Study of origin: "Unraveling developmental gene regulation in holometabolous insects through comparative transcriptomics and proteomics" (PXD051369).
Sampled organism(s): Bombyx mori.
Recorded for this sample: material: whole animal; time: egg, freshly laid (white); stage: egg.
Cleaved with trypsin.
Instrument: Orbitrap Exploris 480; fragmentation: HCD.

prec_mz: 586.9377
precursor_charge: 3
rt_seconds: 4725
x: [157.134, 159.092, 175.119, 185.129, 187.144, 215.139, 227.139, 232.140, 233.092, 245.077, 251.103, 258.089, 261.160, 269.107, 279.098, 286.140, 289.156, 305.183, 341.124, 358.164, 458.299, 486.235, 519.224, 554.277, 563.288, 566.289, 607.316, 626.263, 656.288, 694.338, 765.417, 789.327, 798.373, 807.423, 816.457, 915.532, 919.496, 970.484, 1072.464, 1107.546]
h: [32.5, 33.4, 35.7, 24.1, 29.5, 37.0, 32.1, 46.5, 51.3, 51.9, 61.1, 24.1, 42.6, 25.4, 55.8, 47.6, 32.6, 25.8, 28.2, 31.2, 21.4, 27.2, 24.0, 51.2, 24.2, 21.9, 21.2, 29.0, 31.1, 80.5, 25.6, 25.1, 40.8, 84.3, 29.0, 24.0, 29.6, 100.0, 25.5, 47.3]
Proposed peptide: YDELMHYLSSNTGTK (prob. 99%)
Elemental formula: C76H115N19O27S | Calculated monoisotopic mass: 1757.7931 Da | Error: -1.0 ppm | Explained intensity: 40% | Backbone bonds with an ion: 7 of 14 | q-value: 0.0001 | Measured neutral mass: 1757.791 Da
Peaks accounted for:
mz,ion
305.18,y3
694.34,y7
807.42,y8
970.48,y9
1107.55,y10
554.28,y10++
798.37,y14++
279.10,b2
789.33,b6
251.10,a2
358.16,internal DEL